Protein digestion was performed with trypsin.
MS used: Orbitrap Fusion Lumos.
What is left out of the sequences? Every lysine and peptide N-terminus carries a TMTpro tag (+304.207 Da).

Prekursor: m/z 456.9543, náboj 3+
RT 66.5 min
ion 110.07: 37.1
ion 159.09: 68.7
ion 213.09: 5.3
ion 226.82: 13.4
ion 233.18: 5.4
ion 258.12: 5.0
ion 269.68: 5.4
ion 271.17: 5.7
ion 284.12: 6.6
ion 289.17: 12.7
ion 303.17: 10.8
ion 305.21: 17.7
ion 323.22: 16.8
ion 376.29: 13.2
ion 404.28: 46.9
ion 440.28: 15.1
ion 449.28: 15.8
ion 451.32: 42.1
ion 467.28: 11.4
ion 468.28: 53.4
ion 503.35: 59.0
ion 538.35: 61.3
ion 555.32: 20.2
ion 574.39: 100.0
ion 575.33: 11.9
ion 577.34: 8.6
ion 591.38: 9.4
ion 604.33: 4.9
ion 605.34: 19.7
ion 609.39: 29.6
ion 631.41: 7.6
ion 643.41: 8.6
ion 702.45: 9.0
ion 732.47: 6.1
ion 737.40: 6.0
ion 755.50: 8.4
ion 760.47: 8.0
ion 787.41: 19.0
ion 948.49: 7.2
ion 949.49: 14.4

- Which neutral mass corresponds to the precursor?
  Using (m/z − 1.00728) × 3, the mass is 1367.841 Da.

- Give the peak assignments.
  451.32 -> y1 +K, 538.35 -> y2 +S, 269.68 -> y2++, 609.39 -> y3 +A, 404.28 -> b1 +V, 503.35 -> b2 +V, 574.39 -> b3 +A, 760.47 -> b4 +W, 591.38 -> y3-H2O, 376.29 -> a1, 732.47 -> a4, 258.12 -> int AW, 159.09 -> imm. W, 305.21 -> intact tag

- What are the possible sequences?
  VVAWASK
P(correct): 98%

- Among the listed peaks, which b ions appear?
  b1, b2, b3 and b4.

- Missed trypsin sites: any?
  No missed sites.

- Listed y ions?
  y1, y2 and y3.